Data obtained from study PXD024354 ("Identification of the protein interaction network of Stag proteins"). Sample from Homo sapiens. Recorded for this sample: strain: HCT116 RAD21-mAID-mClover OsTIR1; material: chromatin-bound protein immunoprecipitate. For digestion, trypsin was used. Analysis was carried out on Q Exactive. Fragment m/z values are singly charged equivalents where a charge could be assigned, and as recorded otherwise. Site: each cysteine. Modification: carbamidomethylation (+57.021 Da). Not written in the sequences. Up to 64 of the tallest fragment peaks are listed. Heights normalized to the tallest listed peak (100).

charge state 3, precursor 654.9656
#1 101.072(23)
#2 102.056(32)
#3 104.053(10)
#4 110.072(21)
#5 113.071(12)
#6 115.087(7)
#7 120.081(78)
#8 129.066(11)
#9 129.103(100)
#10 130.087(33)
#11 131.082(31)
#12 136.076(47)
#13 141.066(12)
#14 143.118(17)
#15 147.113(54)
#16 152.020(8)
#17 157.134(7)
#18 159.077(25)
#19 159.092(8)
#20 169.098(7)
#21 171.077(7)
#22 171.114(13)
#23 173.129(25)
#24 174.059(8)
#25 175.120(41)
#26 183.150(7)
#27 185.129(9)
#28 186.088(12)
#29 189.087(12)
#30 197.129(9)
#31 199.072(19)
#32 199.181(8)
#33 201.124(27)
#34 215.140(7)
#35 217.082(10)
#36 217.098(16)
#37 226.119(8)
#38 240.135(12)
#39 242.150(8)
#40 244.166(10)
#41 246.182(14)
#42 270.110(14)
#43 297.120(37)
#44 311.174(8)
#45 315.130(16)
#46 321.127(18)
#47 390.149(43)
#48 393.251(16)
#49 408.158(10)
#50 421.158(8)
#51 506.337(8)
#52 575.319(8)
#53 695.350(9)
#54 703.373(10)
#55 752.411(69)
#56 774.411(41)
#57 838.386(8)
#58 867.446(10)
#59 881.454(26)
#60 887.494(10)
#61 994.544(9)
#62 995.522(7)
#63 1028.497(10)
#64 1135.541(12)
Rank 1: ASESSSEEKDDYEIFVK
Est. probability: 0.90
Modifications: none; Calculated monoisotopic mass: 1961.8742 Da; Precursor error: +0.4 ppm; Cleavages seen: 7 of 16; Observed mass: 1961.875 Da
Fragment matches: y1+ (147.113), y2+ (246.182), y3+ (393.251), y3++ (197.129), y4+ (506.337), y8+ (1028.497), y14++ (838.386), b2+ (159.077), y1-H2O+ (129.103), y1-NH3+ (130.087), b2-H2O+ (141.066), b3-H2O+ (270.110), a2+ (131.082), E immonium (102.056), F immonium (120.081), Y immonium (136.076)